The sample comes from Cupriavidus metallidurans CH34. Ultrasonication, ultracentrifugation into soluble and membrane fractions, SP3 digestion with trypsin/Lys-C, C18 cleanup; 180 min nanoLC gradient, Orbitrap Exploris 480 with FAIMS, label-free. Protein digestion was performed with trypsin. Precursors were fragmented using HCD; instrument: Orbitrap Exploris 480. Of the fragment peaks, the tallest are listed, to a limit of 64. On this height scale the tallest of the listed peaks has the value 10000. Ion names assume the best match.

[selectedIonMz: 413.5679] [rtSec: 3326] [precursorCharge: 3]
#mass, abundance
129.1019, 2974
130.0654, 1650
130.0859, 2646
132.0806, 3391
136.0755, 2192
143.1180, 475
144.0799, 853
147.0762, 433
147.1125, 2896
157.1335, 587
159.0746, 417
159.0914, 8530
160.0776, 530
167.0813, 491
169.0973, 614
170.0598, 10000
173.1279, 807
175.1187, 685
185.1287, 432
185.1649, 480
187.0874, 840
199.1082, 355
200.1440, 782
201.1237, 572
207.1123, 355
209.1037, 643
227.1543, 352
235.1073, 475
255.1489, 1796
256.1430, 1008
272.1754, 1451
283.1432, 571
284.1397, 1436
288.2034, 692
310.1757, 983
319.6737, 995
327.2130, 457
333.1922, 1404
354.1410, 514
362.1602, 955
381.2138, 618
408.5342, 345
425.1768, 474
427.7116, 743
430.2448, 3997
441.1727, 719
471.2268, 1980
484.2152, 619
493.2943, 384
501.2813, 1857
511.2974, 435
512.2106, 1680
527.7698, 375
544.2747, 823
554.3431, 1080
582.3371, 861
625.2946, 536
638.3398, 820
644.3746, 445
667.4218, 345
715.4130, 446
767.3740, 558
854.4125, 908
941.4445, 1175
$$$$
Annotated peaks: y1 +K at 147.11, y2 +Y at 310.18, y3 +A at 381.21, y4 +Y at 544.27, b3 +GRL at 327.21, b5 +PS at 511.30, b6 +A at 582.34, y1-18 at 129.10, y1-17 at 130.09, y2-17^2+ at 147.08, a6 at 554.34, Y immonium at 136.08
Hits:
1. GRLPSALYAYK (very strong, 99%)
Molecular formula: C58H91N15O15
Monoisotopic mass: 1237.6819 Da
Precursor error: -0.0 ppm
Intensity explained: 21%
Bonds covered: 7 of 10
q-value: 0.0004
Source protein: Putative phosphoenolpyruvate synthase regulatory protein (Rmet_1452, Q1LNE1)
Position in protein: 184-194
Organism: Cupriavidus metallidurans
Measured neutral mass: 1237.682 Da
Probable second peptide in the scan: WLSSEHAPWK, 3+, precursor 414.21. Ions: y2 at 333.19, y3 at 430.24, y4 at 501.28, y5 at 638.34, y7 at 854.41, y8 at 941.44